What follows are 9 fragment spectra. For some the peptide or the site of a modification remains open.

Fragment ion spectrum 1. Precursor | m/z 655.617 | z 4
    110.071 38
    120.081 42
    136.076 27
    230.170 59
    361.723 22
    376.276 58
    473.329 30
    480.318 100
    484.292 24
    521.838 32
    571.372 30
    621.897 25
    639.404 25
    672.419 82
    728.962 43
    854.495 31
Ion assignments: -
Sequence: no reliable match

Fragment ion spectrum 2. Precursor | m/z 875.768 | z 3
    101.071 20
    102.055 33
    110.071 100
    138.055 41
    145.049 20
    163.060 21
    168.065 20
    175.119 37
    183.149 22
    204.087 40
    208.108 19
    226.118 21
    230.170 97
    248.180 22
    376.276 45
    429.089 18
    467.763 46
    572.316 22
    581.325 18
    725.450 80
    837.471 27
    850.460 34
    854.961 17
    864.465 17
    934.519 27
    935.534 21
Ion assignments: -
Sequence: not identified

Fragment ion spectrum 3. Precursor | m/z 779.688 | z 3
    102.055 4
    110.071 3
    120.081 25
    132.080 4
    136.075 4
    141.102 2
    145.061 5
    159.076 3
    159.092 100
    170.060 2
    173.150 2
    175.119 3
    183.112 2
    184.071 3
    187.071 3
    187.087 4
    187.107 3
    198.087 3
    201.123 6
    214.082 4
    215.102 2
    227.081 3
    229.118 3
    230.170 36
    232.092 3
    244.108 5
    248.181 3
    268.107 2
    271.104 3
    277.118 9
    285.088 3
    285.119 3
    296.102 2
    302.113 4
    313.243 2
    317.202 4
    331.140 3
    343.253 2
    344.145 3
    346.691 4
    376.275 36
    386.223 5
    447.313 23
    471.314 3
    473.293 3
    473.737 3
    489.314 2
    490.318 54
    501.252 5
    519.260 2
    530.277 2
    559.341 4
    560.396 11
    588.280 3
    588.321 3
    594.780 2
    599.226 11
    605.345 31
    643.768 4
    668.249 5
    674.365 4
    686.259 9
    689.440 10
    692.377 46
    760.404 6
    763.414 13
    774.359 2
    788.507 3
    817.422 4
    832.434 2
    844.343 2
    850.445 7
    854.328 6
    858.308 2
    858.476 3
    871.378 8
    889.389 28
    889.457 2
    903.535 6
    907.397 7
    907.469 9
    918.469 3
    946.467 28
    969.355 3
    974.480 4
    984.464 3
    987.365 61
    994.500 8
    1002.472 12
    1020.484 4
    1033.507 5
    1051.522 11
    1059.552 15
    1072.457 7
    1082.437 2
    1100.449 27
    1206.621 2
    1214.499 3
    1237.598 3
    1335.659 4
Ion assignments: 376.275 (y1 +K[+229.1629]); 490.318 (y2 +N); 317.202 (b1 +[+229.1629]-S); 599.226 (b3 +S[+79.9663]D); 686.259 (b4 +S); 987.365 (b6 +WD); 1100.449 (b7 +I); 473.293 (y2-NH3); 674.365 (y4-NH3); 832.434 (y6-NH3); 889.457 (y7-NH3); 1033.507 (y9-NH3); 386.223 (b2-H3PO4); 501.252 (b3-H3PO4); 588.280 (b4-H3PO4); 668.249 (b4-H2O); 774.359 (b5-H3PO4); 854.328 (b5-H2O); 889.389 (b6-H3PO4); 969.355 (b6-H2O); 1002.472 (b7-H3PO4); 1082.437 (b7-H2O); 1072.457 (a7); 145.061 (internal GS); 159.076 (internal SA); 201.123 (internal DI-CO); 214.082 (internal SGS-H2O); 229.118 (internal DI); 232.092 (internal SGS); 244.108 (internal WG); 302.113 (internal WD); 331.140 (internal WGS); 159.092 (Imm-W); 230.170 (cleaved tag)
Sequence: [+229.1629]-SS[+79.9663]DSWDIWGSGSASNNK[+229.1629] isolated at M+1
ID confidence: probable
Bond coverage: 7 of 16
Residues whose order the peaks leave open: S2-D3, W5-D6, W8-N15

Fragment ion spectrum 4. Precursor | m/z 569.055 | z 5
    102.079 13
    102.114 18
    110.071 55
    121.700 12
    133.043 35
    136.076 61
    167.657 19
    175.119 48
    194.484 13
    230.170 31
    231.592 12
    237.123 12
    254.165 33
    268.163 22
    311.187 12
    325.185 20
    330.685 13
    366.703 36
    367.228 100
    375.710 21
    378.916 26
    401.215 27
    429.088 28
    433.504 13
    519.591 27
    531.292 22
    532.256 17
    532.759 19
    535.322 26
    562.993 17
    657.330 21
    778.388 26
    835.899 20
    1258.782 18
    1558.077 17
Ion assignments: -
Sequence: no peptide assigned

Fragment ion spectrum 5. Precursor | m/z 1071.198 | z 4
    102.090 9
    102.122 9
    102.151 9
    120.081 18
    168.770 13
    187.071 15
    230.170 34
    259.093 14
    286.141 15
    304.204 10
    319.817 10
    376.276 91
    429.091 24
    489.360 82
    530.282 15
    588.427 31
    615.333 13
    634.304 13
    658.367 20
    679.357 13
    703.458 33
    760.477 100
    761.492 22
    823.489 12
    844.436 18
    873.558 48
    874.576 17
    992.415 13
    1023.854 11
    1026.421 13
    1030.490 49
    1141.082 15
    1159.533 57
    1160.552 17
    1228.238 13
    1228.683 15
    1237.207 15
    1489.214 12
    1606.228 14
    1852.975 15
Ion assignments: -
Sequence: unknown

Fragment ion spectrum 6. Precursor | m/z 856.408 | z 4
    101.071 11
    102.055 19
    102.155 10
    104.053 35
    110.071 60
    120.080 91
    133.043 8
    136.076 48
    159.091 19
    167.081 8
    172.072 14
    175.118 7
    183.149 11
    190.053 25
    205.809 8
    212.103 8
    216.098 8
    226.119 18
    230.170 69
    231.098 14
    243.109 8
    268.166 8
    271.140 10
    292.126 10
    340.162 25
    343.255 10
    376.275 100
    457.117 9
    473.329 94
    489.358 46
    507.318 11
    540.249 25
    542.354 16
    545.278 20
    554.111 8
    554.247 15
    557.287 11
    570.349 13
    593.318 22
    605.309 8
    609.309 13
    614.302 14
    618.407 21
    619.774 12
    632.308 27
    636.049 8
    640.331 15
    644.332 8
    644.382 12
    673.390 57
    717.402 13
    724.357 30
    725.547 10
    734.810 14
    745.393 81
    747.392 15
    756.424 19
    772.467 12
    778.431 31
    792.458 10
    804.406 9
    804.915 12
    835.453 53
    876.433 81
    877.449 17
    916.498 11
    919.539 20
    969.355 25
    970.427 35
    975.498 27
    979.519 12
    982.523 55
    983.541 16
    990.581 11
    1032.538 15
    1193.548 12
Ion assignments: 376.275 (y1 +K[+229.1629]); 489.358 (y2 +L); 618.407 (y3 +E); 778.431 (y4 +C[+57.0215]); 835.453 (y5 +G); 982.523 (y6 +F); 190.053 (b1 +[+42.0106]-M[+15.9949]); 644.332 (b3-H2O); 340.162 (internal PQN); 101.071 (Imm-Q); 102.055 (Imm-E); 104.053 (Imm-M); 120.080 (Imm-F); 133.043 (Imm-C(cam)); 136.076 (Imm-Y); 230.170 (cleaved tag)
Sequence: [+42.0106]-M[+15.9949]K[+229.1629]DSMDMDMSPLRPQNYLFGC[+57.0215]ELK[+229.1629]
ID confidence: possible
Other candidates: [+42.0106]-MK[+229.1629]DSM[+15.9949]DMDMSPLRPQNYLFGC[+57.0215]ELK[+229.1629] (unlikely); [+42.0106]-MK[+229.1629]DSMDM[+15.9949]DMSPLRPQNYLFGC[+57.0215]ELK[+229.1629] (unlikely); [+42.0106]-MK[+229.1629]DSMDMDM[+15.9949]SPLRPQNYLFGC[+57.0215]ELK[+229.1629] (unlikely)
These differ only in where the modification sits.
Protein match: Nucleophosmin (AABR07055527.1, D3ZP59)
Residues: 1-24

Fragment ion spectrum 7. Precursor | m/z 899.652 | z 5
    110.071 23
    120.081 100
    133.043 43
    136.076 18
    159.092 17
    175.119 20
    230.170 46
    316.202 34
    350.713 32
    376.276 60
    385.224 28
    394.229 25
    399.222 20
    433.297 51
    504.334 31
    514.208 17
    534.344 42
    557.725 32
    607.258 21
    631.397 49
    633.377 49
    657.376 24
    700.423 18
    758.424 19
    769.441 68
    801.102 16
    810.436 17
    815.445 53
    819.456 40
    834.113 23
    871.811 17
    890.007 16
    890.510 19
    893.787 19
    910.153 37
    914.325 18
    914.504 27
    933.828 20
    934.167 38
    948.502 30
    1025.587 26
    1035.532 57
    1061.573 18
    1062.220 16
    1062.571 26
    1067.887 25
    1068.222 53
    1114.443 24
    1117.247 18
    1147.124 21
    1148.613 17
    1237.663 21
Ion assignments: 376.276 (y1 +K[+229.1629]); 433.297 (y2 +G); 534.344 (y3 +T); 631.397 (y4 +P); 316.202 (y4^2); 657.376 (b4); 758.424 (b5 +T); 815.445 (b6 +G); 1025.587 (b8 +PL); 1237.663 (b10 +PD); 890.007 (b13^2 +SPK[+229.1629]); 810.436 (b19^3); 834.113 (b20^3 +A); 871.811 (b21^3 +I); 910.153 (b22^3 +D); 933.828 (b23^3 +A); 1067.887 (b27^3); 700.423 (y5-H3PO4); 350.713 (y5-H3PO4^2); 394.229 (y6-H3PO4^2); 110.071 (Imm-H); 120.081 (Imm-F); 133.043 (Imm-C(cam)); 230.170 (cleaved tag); 890.510 (b13^2 M+1); 934.167 (b23^3 M+1); 1068.222 (b27^3 M+1)
Sequence: [+229.1629]-NEAITGPLPDSPK[+229.1629]PMGIDHAIDALSSDFTC[+57.0215]SS[+79.9663]PTGK[+229.1629]
ID confidence: probable
Bond coverage: 16 of 35
Protein match: Calpastatin (Cast, P27321)
Residues: 250-285
Residues whose order the peaks leave open: N1-I4, P7-L8, P9-D10, S11-K13, P14-H19, L24-D27, F28-S32

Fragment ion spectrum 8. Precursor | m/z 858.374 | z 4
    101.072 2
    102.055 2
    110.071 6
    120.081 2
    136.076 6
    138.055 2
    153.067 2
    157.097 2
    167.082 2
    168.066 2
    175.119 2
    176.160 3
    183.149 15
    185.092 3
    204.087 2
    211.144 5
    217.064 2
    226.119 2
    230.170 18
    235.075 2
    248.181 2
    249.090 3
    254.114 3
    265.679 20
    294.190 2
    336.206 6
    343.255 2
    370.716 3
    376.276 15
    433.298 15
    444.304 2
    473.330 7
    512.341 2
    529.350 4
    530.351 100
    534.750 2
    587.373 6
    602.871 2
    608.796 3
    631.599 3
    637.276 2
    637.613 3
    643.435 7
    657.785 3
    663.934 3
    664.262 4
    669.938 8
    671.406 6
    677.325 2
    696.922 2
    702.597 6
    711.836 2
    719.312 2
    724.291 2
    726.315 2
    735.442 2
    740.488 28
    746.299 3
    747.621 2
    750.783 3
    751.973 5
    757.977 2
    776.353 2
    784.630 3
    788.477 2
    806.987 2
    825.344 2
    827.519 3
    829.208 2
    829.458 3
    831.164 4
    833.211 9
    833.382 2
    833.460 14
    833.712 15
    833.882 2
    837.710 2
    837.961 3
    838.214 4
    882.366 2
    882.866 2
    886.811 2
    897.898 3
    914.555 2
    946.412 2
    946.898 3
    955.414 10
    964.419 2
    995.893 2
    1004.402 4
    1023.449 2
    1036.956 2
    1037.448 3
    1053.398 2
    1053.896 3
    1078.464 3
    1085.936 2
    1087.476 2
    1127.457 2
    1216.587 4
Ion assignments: 376.276 (y1 +K[+229.1629]); 433.298 (y2 +G); 530.351 (y3 +P); 265.679 (y3^2); 643.435 (y4 +L); 740.488 (y5 +P); 827.519 (y6 +S); 914.555 (y7 +S); 671.406 (b4); 336.206 (b4^2); 534.750 (b7^2 +S[+79.9663]TE); 657.785 (b9^2 +MD); 726.315 (b10^2 +H); 1053.398 (b15^2); 702.597 (b15^3); 512.341 (y3-H2O); 370.716 (b5-H3PO4^2); 1216.587 (b9-H3PO4); 608.796 (b9-H3PO4^2); 677.325 (b10-H3PO4^2); 825.344 (b12-H3PO4^2); 882.366 (b13-H3PO4^2); 946.898 (b14-H3PO4^2); 1004.402 (b15-H3PO4^2); 1085.936 (b16-H3PO4^2); 833.882 (parent-H3PO4^4); 157.097 (internal SP-CO); 167.082 (internal SP-H2O); 183.149 (internal PL-CO); 185.092 (internal SP); 211.144 (internal PL); 217.064 (internal M[+15.9949]S-H2O); 235.075 (internal M[+15.9949]S); 249.090 (internal TM[+15.9949]); 102.055 (Imm-E); 110.071 (Imm-H); 136.076 (Imm-Y); 230.170 (cleaved tag); 882.866 (b13-H3PO4^2 M+1); 1053.896 (b15^2 M+1)
Sequence: [+229.1629]-GRLDS[+79.9663]TEMDHS[+79.9663]ENEDYTM[+15.9949]SSPLPGK[+229.1629]
ID confidence: probable
Other candidates: [+229.1629]-GRLDST[+79.9663]EMDHS[+79.9663]ENEDYTM[+15.9949]SSPLPGK[+229.1629] (unlikely)
These differ only in where the modification sits.
Bond coverage: 12 of 24
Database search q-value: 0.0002
Protein match: Sister chromatid cohesion protein PDS5 homolog B (Pds5b, Q6TRW4)
Residues: 1172-1196
Residues whose order the peaks leave open: G1-D4, S5-E7, M8-D9, S11-D15, Y16-M18

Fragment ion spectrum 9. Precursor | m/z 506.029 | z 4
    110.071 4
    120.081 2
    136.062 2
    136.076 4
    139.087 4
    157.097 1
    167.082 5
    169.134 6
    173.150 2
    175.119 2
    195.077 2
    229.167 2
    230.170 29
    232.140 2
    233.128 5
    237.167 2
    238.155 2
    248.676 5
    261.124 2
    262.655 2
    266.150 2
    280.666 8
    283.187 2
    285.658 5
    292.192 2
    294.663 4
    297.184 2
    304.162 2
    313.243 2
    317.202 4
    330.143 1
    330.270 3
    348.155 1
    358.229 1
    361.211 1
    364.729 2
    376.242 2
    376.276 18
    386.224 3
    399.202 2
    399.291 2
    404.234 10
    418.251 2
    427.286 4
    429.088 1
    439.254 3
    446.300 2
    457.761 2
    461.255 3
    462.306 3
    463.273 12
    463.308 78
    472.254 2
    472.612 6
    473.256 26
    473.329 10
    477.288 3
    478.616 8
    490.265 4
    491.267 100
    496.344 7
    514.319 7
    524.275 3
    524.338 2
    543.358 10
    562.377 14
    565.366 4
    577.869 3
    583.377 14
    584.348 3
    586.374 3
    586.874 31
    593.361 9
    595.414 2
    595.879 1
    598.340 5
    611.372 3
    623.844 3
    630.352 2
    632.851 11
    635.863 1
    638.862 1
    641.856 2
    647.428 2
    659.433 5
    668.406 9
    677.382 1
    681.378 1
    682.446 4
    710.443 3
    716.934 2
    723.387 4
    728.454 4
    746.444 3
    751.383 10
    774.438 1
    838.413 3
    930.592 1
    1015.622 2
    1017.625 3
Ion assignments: 376.276 (y1 +K[+229.1629]); 463.308 (y2 +S); 562.377 (y3 +V); 659.433 (y4 +P); 635.863 (y7^2 +SK[+229.1629]S[+79.9663]); 317.202 (b1 +[+229.1629]-S); 404.234 (b2 +S); 491.267 (b3 +S); 751.383 (b5 +PY); 838.413 (b6 +S); 598.340 (b7^2 +K[+229.1629]); 728.454 (y5-H3PO4); 364.729 (y5-H3PO4^2); 543.358 (y6-H3PO4^2); 586.874 (y7-H3PO4^2); 668.406 (y8-H3PO4^2); 716.934 (y9-H3PO4^2); 386.224 (b2-H2O); 473.256 (b3-H2O); 632.851 (b8-H3PO4^2); 681.378 (b9-H3PO4^2); 376.242 (a2); 463.273 (a3); 723.387 (a5); 233.128 (internal PY-CO); 261.124 (internal PY); 330.143 (internal SPY-H2O); 348.155 (internal SPY); 136.076 (Imm-Y); 230.170 (cleaved tag)
Sequence: [+229.1629]-SSSPYSK[+229.1629]S[+79.9663]PVSK[+229.1629]
ID confidence: confident
Bond coverage: 10 of 11
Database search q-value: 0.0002
Residues whose order the peaks leave open: P4-Y5

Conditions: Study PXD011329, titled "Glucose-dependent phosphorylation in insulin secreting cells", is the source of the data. Species: Rattus norvegicus. Digestion: trypsin. Measurements were performed with LTQ Orbitrap Elite as the instrument.